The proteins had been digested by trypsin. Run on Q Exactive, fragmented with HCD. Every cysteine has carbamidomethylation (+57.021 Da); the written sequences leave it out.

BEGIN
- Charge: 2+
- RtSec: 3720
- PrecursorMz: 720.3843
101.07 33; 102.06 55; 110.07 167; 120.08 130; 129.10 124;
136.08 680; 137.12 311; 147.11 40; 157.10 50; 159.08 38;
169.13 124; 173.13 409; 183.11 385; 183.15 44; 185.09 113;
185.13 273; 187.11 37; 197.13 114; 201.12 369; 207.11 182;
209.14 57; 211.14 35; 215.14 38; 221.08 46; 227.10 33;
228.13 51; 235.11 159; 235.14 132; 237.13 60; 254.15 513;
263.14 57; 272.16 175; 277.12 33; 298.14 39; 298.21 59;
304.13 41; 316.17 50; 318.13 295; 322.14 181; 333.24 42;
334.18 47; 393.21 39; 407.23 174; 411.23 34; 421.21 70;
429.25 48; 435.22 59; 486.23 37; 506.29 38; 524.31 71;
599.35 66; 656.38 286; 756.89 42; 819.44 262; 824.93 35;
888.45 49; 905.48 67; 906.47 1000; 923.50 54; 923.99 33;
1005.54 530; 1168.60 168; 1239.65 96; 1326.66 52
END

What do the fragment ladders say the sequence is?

The precursor appears at m/z 720.3843 with charge 2+; its neutral mass is 1438.754 Da.

Starting from water plus a proton (19.018), the y series reads from the C-terminus:
y1 185.13: +166.11 = R(+10.01)
y2 316.17: +131.04 = M
y3 429.25: +113.08 = L/I
y5 599.35: +170.10 = maybe A + V, or G + L/I; order not shown
y6 656.38: +57.03 = G
y7 819.44: +163.06 = Y
y8 906.47: +87.03 = S
y9 1005.54: +99.07 = V
y10 1168.60: +163.06 = Y
y11 1239.65: +71.05 = A
Beyond the last y ion, up to the whole peptide (MH+): 200.11 = maybe L/I + S, or T + V; order not shown

b ions read from the N-terminal end; the starting point is a proton (1.007):
b2 201.12: +200.11 = maybe L/I + S, or T + V; order not shown
b3 272.16: +71.04 = A
b4 435.22: +163.06 = Y

The steps fix {200.11}AYVSYG{170.10}LMR(+10.01), where a mass stands for residues that they leave open. Any L could be I.

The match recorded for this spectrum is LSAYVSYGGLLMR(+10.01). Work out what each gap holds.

200.11 Da is LS, whose residues add up to 200.116.
170.10 Da is GL, whose residues add up to 170.106.
Whole peptide: calculated 1438.752 Da, measured 1438.754.

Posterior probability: 0.99
Peak assignments: immonium Y at 136.08 | internal-SA at 159.08 | a2 at 173.13 | b2-18 at 183.11 | y1 at 185.13 | internal-VS at 187.11 | b2 at 201.12 | internal-AY-28 at 207.11 | internal-GGL at 228.13 | internal-AY at 235.11 | internal-YV-28 at 235.14 | b3-18 at 254.15 | internal-YV at 263.14 | b3 at 272.16 | internal-SAY-18 at 304.13 | y2 at 316.17 | internal-SAY at 322.14 | internal-AYV at 334.18 | a4 at 407.23 | internal-SAYV at 421.21 | y3 at 429.25 | b4 at 435.22 | y5 at 599.35 | y6 at 656.38 | y7 at 819.44 | y8-18 at 888.45 | y8 at 906.47 | y9 at 1005.54 | y10 at 1168.60 | y11 at 1239.65